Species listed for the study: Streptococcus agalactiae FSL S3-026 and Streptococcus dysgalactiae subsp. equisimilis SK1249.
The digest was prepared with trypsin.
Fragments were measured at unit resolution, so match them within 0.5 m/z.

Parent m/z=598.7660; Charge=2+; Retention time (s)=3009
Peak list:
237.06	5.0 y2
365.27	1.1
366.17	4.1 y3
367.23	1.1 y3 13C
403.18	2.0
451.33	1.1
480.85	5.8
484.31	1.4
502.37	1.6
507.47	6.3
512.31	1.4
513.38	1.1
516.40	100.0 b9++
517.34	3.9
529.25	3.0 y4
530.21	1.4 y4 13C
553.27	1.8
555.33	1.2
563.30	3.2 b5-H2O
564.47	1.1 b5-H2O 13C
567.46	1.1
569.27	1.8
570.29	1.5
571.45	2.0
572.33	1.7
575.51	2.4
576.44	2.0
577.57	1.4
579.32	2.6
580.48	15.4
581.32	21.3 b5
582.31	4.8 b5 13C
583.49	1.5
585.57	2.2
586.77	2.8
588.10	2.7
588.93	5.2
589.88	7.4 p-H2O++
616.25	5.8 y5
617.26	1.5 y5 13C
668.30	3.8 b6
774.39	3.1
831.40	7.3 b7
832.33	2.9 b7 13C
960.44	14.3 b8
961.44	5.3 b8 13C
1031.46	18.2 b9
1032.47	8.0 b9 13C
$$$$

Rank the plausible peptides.
HQDSISYEAF [99%]

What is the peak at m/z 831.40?
m/z 831.40 is b7: the first 7 residues (HQDSISY), charge 1+.